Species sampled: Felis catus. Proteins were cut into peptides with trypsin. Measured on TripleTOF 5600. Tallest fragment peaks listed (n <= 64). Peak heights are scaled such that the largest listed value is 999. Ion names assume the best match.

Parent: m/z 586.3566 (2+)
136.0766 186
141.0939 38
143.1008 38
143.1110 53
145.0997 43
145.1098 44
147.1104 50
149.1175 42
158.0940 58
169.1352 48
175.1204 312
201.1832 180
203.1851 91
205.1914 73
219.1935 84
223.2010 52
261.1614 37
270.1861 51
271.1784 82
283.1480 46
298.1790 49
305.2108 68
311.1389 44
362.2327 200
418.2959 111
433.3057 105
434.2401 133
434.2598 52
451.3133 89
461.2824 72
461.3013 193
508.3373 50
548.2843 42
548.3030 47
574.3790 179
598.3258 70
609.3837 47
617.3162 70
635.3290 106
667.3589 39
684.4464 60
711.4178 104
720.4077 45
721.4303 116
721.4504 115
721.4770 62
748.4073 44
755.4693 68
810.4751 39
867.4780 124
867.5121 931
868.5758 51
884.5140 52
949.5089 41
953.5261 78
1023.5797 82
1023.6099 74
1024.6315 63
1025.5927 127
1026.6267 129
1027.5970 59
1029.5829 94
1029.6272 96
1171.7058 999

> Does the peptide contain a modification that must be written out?
Yes. Reportable: an iTRAQ 8-plex tag on the N-terminus.

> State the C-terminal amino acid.
Arginine, written R.

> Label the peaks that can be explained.
* 175.1204 = y1 +R
* 598.3258 = y4 +FYL
* 711.4178 = y5 +I
* 810.4751 = y6 +V
* 362.2327 = b1 +(itraq8)-G
* 461.3013 = b2 +V
* 574.3790 = b3 +I
* 721.4504 = b4 +F
* 884.5140 = b5 +Y
* 158.0940 = y1-17
* 271.1784 = y2-17
* 434.2401 = y3-17
* 433.3057 = a2
* 1171.7058 = precursor
* 136.0766 = Imm-Y
* 305.2108 = cleaved tag

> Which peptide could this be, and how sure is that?
(itraq8)-GVIFYLR
P(correct): 99%

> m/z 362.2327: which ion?
The ion at m/z 362.2327 is b1, corresponding to the first residue (G), charge 1+.

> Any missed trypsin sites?
Count: 0.

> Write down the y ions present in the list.
y1, y4, y5 and y6.